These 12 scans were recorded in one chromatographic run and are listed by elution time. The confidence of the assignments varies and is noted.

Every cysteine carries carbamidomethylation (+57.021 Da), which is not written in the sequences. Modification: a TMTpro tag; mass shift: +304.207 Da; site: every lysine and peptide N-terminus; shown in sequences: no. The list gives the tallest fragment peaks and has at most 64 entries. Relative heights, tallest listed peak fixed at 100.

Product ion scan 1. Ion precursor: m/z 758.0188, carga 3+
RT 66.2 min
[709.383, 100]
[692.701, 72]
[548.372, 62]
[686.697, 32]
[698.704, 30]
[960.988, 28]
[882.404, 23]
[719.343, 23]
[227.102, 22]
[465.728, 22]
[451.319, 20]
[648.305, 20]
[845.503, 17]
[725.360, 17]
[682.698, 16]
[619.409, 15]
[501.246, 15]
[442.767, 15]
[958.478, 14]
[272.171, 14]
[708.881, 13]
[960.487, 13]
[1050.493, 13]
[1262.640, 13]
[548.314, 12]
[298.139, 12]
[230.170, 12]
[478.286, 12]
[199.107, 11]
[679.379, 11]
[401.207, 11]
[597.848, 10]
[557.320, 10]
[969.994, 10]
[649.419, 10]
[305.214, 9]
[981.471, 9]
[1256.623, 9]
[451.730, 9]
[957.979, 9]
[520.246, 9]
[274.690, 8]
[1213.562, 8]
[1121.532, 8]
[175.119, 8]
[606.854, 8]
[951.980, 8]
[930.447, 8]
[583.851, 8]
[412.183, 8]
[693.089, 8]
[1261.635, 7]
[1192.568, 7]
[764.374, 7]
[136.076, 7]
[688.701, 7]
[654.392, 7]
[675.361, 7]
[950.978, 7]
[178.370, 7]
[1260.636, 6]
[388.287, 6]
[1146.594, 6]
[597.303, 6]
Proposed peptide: VRPASS[+79.9663]AAS[+79.9663]VYAGAGGSGSR (0.65); or VRPAS[+79.9663]SAAS[+79.9663]VYAGAGGSGSR (0.20)
These differ only in where the modification sits.
Annotation (best match):
- 175.119: y1
- 520.246: y6
- 648.305: y8
- 719.343: y9
- 882.404: y10
- 981.471: y11
- 1050.493: y12-98
- 1121.532: y13-98
- 1192.568: y14-98
- 442.767: b6-98(2+)
- 478.286: b7-98(2+)
- 597.303: b9-98(2+)
- 725.360: precursor-98(3+)
- 136.076: Y immonium
- 305.214: intact tag

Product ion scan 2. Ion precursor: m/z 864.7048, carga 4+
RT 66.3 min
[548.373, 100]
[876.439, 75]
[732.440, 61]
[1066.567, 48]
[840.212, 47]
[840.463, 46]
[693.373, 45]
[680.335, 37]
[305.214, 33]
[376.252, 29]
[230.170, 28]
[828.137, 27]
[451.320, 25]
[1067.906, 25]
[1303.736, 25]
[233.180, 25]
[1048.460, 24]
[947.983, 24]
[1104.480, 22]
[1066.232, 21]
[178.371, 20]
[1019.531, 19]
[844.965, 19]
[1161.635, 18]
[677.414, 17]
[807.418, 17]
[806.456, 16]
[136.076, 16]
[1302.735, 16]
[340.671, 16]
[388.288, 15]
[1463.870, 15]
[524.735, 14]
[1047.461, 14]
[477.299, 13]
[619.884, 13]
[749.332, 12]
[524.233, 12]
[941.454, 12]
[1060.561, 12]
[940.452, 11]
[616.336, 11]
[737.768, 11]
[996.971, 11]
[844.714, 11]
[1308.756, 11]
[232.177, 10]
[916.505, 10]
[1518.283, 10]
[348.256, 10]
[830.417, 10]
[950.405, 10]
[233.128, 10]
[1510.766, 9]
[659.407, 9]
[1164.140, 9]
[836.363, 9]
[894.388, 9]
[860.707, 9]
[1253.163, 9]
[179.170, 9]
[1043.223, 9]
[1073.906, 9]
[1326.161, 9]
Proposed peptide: ATTDNS[+79.9663]PSSKAEDGPAKEEPK (0.90)
Annotation:
- 451.320: y1
- 548.373: y2
- 677.414: y3
- 806.456: y4
- 619.884: y5(2+)
- 1463.870: y8
- 732.440: y8(2+)
- 737.768: y12(3+)
- 828.137: y15(3+)
- 376.252: b1
- 477.299: b2
- 693.373: b4
- 807.418: b5
- 996.971: b13(2+)
- 659.407: y3-18
- 876.439: b6-98
- 830.417: b10-18(2+)
- 947.983: b13-98(2+)
- 348.256: a1
- 840.212: precursor-98(4+)
- 305.214: intact tag
- 840.463: precursor-98(4+) isotope

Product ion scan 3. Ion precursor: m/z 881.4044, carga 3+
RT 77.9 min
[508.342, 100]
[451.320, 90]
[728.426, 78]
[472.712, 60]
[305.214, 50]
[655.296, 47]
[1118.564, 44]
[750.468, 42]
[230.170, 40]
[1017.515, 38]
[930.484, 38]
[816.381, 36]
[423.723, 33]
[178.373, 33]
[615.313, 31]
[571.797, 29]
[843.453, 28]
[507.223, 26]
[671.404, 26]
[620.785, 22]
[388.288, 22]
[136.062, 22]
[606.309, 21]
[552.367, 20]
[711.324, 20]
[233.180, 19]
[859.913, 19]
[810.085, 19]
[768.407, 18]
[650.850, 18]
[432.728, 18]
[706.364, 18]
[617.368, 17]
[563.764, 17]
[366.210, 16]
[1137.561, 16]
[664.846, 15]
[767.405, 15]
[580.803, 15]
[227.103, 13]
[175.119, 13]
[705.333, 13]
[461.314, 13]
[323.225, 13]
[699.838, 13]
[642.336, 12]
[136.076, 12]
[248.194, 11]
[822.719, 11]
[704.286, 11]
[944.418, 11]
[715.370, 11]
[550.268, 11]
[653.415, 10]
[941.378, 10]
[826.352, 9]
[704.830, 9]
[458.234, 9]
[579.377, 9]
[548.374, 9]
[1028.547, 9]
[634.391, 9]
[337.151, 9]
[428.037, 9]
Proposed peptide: RSS[+79.9663]NDS[+79.9663]LNSVTSSDGYGK (0.60); or RS[+79.9663]SNDS[+79.9663]LNSVTSSDGYGK (0.35)
These differ only in where the modification sits.
Annotation (best match):
- 451.320: y1
- 508.342: y2
- 671.404: y3
- 728.426: y4
- 843.453: y5
- 930.484: y6
- 1017.515: y7
- 1118.564: y8
- 461.314: b1
- 944.418: b5
- 472.712: b5(2+)
- 617.368: b3-98
- 366.210: b4-98(2+)
- 423.723: b5-98(2+)
- 507.223: b6-98(2+)
- 563.764: b7-98(2+)
- 620.785: b8-98(2+)
- 704.286: b9-18(2+)
- 136.076: Y immonium
- 305.214: intact tag

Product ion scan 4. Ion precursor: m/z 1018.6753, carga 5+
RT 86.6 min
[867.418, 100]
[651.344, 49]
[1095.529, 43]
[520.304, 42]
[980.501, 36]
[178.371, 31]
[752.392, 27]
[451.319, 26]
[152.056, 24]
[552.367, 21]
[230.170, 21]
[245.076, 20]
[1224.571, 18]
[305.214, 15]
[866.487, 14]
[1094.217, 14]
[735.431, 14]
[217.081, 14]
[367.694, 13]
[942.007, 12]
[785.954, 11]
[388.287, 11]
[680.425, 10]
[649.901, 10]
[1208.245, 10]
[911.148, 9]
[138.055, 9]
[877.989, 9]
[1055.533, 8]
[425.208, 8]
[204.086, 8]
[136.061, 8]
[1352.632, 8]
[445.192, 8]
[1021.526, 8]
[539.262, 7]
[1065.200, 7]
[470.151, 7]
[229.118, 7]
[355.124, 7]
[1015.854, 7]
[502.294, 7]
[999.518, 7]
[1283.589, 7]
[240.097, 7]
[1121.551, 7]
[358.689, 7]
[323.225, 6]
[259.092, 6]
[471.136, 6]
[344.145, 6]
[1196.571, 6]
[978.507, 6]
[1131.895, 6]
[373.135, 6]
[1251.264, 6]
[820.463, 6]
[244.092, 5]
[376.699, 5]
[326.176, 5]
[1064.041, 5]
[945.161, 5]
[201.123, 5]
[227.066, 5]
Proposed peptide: GGTMTDLDEQDDESMETTGKDEDENS[+79.9663]TGNKGEQTK (0.90); or GGTMTDLDEQDDESMETTGKDEDENST[+79.9663]GNKGEQTK (0.10)
These differ only in where the modification sits.
Annotation (best match):
- 451.319: y1
- 552.367: y2
- 680.425: y3
- 866.487: y5
- 649.901: y6(2+)
- 735.431: y8(2+)
- 785.954: y9(2+)
- 520.304: b3
- 651.344: b4
- 752.392: b5
- 867.418: b6
- 980.501: b7
- 1095.529: b8
- 1224.571: b9
- 1352.632: b10
- 820.463: y10-98(2+)
- 942.007: y12-98(2+)
- 999.518: y13-98(2+)
- 1064.041: y14-98(2+)
- 1121.551: y15-98(2+)
- 502.294: b3-18
- 1196.571: a9
- 201.123: DL-28 internal
- 217.081: TD internal
- 227.066: DE-18 internal
- 229.118: DL internal
- 244.092: QD internal
- 245.076: DE internal
- 344.145: DLD internal
- 355.124: DEQ-18 internal
- 373.135: DEQ internal
- 445.192: TDLD internal
- 305.214: intact tag

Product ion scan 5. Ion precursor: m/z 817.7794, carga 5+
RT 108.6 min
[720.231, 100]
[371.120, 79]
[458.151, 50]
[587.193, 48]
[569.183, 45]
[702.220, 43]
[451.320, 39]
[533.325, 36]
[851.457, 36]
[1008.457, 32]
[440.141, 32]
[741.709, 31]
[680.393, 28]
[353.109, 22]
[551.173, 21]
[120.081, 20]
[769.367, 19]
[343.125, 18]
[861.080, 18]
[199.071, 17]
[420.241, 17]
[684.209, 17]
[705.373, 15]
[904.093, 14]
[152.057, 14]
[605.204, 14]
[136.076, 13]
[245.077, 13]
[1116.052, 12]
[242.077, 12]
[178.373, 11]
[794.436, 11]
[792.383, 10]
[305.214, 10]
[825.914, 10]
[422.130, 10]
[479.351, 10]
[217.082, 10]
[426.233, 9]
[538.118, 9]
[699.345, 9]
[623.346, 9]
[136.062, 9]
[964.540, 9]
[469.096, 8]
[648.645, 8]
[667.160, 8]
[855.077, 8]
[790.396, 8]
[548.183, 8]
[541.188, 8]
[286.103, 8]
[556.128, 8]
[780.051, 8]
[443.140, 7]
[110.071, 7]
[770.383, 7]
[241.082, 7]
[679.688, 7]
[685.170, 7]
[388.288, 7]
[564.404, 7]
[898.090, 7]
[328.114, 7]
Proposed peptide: DLFNGLDS[+79.9663]EEENDGEEEVRPSKDEIGSSSGR (0.75); or DLFNGLDSEEENDGEEEVRPS[+79.9663]KDEIGSSSGR (0.15)
These differ only in where the modification sits.
Annotation (best match):
- 792.383: y8
- 679.688: y16(3+)
- 741.709: y18(3+)
- 780.051: y19(3+)
- 861.080: y21(3+)
- 904.093: y22(3+)
- 420.241: b1
- 533.325: b2
- 680.393: b3
- 794.436: b4
- 851.457: b5
- 964.540: b6
- 120.081: F immonium
- 305.214: intact tag

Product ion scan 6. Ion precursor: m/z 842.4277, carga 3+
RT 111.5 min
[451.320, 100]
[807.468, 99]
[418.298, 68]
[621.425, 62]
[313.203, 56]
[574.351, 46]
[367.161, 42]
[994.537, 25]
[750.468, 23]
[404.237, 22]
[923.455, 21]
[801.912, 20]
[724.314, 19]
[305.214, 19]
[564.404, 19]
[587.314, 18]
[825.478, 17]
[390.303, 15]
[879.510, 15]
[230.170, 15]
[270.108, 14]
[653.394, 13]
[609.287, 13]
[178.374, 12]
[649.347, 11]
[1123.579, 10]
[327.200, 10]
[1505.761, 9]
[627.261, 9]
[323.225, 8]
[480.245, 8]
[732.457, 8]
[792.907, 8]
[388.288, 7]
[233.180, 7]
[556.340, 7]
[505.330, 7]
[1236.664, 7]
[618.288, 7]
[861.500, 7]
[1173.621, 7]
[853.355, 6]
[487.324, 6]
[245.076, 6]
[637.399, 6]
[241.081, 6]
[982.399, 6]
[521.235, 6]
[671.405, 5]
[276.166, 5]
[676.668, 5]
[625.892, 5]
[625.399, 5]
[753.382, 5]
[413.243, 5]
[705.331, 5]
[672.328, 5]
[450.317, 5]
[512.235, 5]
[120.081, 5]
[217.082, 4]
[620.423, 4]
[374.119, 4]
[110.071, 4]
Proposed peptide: ISS[+79.9663]PPGPPGDLEDEEGLK (0.98)
Annotation:
- 451.320: y1
- 564.404: y2
- 621.425: y3
- 750.468: y4
- 879.510: y5
- 994.537: y6
- 1123.579: y7
- 1236.664: y8
- 1505.761: y11
- 753.382: y11(2+)
- 801.912: y12(2+)
- 418.298: b1
- 505.330: b2
- 672.328: b3
- 923.455: b6
- 732.457: y4-18
- 861.500: y5-18
- 792.907: y12-18(2+)
- 487.324: b2-18
- 574.351: b3-98
- 671.405: b4-98
- 825.478: b6-98
- 390.303: a1
- 217.082: ED-28 internal
- 245.076: ED internal
- 270.108: PGD internal
- 367.161: PPGD internal
- 374.119: EDE internal
- 480.245: PPGDL internal
- 512.235: PGDLE internal
- 521.235: PGPPGD internal
- 609.287: PPGDLE internal
- 627.261: PGDLED internal
- 305.214: intact tag

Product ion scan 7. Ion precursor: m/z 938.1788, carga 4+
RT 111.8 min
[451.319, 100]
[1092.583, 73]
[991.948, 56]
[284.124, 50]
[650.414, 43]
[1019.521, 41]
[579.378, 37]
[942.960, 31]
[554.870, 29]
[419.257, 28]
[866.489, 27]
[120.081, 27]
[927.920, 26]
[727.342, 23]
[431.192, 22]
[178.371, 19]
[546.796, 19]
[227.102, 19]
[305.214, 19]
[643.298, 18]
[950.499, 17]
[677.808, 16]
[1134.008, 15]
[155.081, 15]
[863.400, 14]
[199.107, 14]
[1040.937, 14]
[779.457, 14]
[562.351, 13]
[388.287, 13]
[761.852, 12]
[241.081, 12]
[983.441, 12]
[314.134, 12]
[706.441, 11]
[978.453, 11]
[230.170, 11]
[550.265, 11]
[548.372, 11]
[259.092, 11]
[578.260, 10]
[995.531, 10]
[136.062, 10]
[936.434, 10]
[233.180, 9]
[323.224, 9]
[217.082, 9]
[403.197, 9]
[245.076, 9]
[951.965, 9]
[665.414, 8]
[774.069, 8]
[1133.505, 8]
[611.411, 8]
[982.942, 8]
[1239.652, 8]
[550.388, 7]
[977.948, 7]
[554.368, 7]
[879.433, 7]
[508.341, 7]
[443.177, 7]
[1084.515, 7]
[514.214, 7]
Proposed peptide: NPYRDS[+79.9663]PAS[+79.9663]VSGQEQPGEFFPESEAQK (0.98)
Annotation:
- 451.319: y1
- 579.378: y2
- 650.414: y3
- 779.457: y4
- 866.489: y5
- 995.531: y6
- 1092.583: y7
- 546.796: y7(2+)
- 1239.652: y8
- 419.257: b1
- 950.499: b5
- 643.298: b8(2+)
- 1040.937: b15(2+)
- 562.351: y2-17
- 1019.521: b6-98
- 677.808: b9-98(2+)
- 727.342: b10-98(2+)
- 863.400: b13-98(2+)
- 927.920: b14-98(2+)
- 991.948: b15-98(2+)
- 1133.505: b18-98(2+)
- 155.081: PG internal
- 199.107: PE-28 internal
- 217.082: ES internal
- 227.102: PE internal
- 284.124: PGE internal
- 314.134: PES internal
- 431.192: PGEF internal
- 443.177: PESE internal
- 514.214: PESEA internal
- 578.260: PGEFF internal
- 120.081: F immonium
- 305.214: intact tag
- 1134.008: b18-98(2+) isotope

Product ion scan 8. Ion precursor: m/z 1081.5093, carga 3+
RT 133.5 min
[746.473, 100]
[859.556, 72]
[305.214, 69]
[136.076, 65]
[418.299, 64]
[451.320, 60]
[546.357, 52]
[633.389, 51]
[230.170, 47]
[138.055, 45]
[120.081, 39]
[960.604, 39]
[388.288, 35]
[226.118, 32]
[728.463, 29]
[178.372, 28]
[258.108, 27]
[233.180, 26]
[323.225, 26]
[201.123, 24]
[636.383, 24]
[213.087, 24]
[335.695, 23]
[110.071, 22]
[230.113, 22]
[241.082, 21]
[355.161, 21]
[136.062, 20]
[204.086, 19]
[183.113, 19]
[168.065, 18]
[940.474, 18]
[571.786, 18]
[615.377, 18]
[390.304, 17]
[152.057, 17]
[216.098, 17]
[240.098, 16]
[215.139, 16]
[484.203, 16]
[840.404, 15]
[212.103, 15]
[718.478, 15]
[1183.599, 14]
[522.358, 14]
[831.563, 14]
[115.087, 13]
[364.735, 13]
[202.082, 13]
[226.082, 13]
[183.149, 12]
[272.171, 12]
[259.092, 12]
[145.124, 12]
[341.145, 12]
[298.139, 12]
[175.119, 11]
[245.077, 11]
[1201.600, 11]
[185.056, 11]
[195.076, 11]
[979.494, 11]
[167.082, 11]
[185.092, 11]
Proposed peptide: LQSLLTS[+79.9663]QENSSTTS[+79.9663]PARNSLTQEVS (0.25); or LQSLLTS[+79.9663]QENSSTTSPARNSLT[+79.9663]QEVS (0.10); or LQSLLTS[+79.9663]QENSSTTSPARNS[+79.9663]LTQEVS (0.10); or LQSLLTS[+79.9663]QENS[+79.9663]STTSPARNSLTQEVS (0.05)
These differ only in where the modification sits.
Annotation (best match):
- 418.299: b1
- 546.357: b2
- 633.389: b3
- 746.473: b4
- 859.556: b5
- 960.604: b6
- 1183.599: y11-18
- 615.377: b3-18
- 728.463: b4-18
- 390.304: a1
- 718.478: a4
- 831.563: a5
- 305.214: intact tag

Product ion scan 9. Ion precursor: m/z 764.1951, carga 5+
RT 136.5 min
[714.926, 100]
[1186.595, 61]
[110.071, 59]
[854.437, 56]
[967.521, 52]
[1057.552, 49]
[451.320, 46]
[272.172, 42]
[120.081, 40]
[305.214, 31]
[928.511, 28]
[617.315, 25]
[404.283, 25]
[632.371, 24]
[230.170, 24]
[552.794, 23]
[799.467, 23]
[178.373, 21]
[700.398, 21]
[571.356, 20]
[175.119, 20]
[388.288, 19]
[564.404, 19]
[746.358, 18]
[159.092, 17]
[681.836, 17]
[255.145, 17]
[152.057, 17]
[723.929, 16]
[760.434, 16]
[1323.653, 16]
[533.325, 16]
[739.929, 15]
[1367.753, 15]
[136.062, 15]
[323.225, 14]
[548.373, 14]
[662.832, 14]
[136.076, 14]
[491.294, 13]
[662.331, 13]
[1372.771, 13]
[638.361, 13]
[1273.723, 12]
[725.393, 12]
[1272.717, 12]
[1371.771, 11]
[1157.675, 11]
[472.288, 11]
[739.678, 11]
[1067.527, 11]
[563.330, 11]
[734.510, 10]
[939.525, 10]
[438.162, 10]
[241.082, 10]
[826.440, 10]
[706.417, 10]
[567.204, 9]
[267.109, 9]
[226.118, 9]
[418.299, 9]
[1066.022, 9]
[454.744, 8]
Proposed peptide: VPMAGVGGTEGPEQLPAPCPSQTGS[+79.9663]PPVGLIK (0.40); or VPMAGVGGT[+79.9663]EGPEQLPAPCPSQTGSPPVGLIK (0.10); or VPMAGVGGTEGPEQLPAPCPS[+79.9663]QTGSPPVGLIK (0.05); or VPMAGVGGTEGPEQLPAPCPSQT[+79.9663]GSPPVGLIK (0.05)
These differ only in where the modification sits.
Annotation (best match):
- 451.320: y1
- 564.404: y2
- 734.510: y4
- 404.283: b1
- 632.371: b3
- 760.434: b5
- 305.214: intact tag

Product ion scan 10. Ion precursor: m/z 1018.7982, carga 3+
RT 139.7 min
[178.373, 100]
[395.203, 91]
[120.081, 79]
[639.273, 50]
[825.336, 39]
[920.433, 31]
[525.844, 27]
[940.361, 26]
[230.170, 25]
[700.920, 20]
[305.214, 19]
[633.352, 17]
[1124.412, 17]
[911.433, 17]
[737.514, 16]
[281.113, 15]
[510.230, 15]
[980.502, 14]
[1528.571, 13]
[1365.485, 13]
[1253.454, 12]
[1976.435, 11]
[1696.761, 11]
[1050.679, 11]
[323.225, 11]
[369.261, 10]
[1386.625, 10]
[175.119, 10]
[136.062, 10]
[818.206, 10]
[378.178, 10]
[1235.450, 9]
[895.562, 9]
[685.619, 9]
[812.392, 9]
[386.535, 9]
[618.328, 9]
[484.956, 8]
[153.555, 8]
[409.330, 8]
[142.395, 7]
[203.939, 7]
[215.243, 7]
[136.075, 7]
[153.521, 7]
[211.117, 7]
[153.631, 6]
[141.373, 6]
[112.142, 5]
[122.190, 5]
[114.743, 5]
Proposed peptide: KVVDYSQFQES[+79.9663]DDADEDYGR (0.98)
Annotation:
- 175.119: y1
- 395.203: y3
- 510.230: y4
- 639.273: y5
- 825.336: y7
- 940.361: y8
- 737.514: b1
- 369.261: b1(2+)
- 1050.679: b4
- 525.844: b4(2+)
- 378.178: y3-17
- 1124.412: y10-98
- 1253.454: y11-98
- 1528.571: y13-98
- 120.081: F immonium
- 136.075: Y immonium
- 305.214: intact tag

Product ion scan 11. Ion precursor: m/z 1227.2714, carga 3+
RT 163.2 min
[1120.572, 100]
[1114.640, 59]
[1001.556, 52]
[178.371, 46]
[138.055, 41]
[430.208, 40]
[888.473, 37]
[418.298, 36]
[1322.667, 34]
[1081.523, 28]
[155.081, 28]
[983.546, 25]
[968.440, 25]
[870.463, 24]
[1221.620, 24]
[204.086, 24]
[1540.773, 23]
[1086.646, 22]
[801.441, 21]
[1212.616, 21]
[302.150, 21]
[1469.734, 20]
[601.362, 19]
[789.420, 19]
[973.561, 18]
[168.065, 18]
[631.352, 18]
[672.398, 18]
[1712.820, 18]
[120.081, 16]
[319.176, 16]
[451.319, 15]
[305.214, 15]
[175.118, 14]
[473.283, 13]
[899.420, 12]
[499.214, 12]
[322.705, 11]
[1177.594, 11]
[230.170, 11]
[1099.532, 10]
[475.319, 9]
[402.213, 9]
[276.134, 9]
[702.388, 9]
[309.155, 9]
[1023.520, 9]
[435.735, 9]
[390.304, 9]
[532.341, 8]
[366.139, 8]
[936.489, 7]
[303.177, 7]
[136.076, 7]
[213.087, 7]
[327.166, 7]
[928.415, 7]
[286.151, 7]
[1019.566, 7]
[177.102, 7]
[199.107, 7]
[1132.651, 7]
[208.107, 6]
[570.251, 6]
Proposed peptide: LGGS[+79.9663]AESLIPGFQPTQGDAFTTPSFSAGTGLQR (0.99)
Annotation:
- 175.118: y1
- 303.177: y2
- 473.283: y4
- 631.352: y6
- 702.388: y7
- 789.420: y8
- 936.489: y9
- 1023.520: y10
- 1120.572: y11
- 1221.620: y12
- 1322.667: y13
- 1469.734: y14
- 1540.773: y15
- 1712.820: y17
- 418.298: b1
- 475.319: b2
- 532.341: b3
- 899.420: b6
- 1099.532: b8
- 1212.616: b9
- 286.151: y2-17
- 601.362: b4-98
- 672.398: b5-98
- 801.441: b6-98
- 888.473: b7-98
- 968.440: b7-18
- 1001.556: b8-98
- 1081.523: b8-18
- 1114.640: b9-98
- 390.304: a1
- 155.081: PG internal
- 199.107: PT internal
- 276.134: FQ internal
- 302.150: PGF internal
- 309.155: QPT-18 internal
- 327.166: QPT internal
- 430.208: PGFQ internal
- 499.214: PTQGD internal
- 570.251: PTQGDA internal
- 120.081: F immonium
- 305.214: intact tag

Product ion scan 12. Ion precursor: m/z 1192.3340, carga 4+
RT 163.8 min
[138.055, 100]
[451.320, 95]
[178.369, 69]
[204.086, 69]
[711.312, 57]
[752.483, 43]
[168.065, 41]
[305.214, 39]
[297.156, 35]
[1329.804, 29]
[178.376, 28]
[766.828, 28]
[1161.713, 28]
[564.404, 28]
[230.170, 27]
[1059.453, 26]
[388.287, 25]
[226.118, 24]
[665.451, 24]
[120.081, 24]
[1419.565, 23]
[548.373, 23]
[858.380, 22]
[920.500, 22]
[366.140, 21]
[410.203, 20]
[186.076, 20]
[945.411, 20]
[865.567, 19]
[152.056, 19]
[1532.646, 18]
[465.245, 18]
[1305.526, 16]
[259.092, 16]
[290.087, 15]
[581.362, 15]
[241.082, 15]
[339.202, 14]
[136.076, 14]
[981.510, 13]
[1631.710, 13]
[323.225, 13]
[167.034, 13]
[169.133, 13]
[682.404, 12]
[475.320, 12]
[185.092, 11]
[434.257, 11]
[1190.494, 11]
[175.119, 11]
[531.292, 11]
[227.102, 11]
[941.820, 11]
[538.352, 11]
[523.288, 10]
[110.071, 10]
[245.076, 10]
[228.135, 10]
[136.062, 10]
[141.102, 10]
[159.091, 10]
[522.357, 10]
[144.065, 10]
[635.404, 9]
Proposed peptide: CMDFSNMDNIVQPSPQLSSPILS[+79.9663]PVQS[+79.9663]PAPAQLSTLK (0.15); or CMDFSNMDNIVQPS[+79.9663]PQLSSPILSPVQS[+79.9663]PAPAQLSTLK (0.15); or CMDFSNMDNIVQPSPQLSS[+79.9663]PILSPVQS[+79.9663]PAPAQLSTLK (0.15); or CMDFSNMDNIVQPS[+79.9663]PQLSS[+79.9663]PILSPVQSPAPAQLSTLK (0.10)
These differ only in where the modification sits.
Annotation (best match):
- 451.320: y1
- 564.404: y2
- 665.451: y3
- 752.483: y4
- 865.567: y5
- 1161.713: y8
- 581.362: y8(2+)
- 1329.804: y10
- 465.245: b1
- 711.312: b3
- 858.380: b4
- 945.411: b5
- 1059.453: b6
- 1190.494: b7
- 1305.526: b8
- 1419.565: b9
- 1532.646: b10
- 1631.710: b11
- 297.156: PAQ internal
- 339.202: PQL internal
- 410.203: QPSP internal
- 523.288: PSPQL internal
- 120.081: F immonium
- 305.214: intact tag

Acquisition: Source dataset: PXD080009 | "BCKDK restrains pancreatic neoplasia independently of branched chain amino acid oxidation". The sample analysed here came from Mus musculus. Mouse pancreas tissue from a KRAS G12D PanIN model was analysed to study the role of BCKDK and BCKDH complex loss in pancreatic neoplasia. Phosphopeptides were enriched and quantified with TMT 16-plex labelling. The sample: material: pancreas tissue; extract: phosphopeptide enrichment (Fe-NTA). Proteolytic enzyme: trypsin. Run on Orbitrap Fusion Lumos, fragmented with HCD.